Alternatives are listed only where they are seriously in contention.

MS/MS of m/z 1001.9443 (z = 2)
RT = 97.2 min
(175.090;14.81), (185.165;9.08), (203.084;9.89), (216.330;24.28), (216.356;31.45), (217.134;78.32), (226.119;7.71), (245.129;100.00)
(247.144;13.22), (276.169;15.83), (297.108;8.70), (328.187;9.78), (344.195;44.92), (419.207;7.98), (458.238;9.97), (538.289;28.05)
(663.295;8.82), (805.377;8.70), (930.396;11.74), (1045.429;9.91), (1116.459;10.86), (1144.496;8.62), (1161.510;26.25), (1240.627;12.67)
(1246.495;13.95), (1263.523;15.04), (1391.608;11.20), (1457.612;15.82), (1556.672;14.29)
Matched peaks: y(2) (297.11) | y(4) (538.29) | y(12) (1457.61) | y(13) (1556.67) | b(2) (203.08) | y(11)-H2O++ (663.30) | a(2) (175.09)
Potential peptides:
  AMPFVNQNDDDAFKIYN(deam), strong, 85%
Modifications: deamidation on N17; Formula: C89H127N21O30S; Calculated mass: 2001.8778 Da; Precursor error: -1.9 ppm; Intensity explained: 17%; Cleavages seen: 5 of 16; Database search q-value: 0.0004; Source protein: Ketol-acid reductoisomerase (NADP(+)) (ilvC, Q8DW43); Location: 324-340; Organism: Streptococcus mutans; Neutral mass: 2001.874 Da; Order taken from the database: A1-M2, P3-F4, N6-F13, K14-I15, Y16-N17

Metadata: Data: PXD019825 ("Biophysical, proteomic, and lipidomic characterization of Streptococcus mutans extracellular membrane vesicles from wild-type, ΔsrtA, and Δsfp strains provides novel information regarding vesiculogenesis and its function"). Species sampled: Streptococcus mutans serotype C. Recorded for this sample: material: cytoplasmic membrane; medium: Terleckyj defined medium; genotype: srtA deletion. Cleaved with trypsin. Instrument | Q Exactive HF.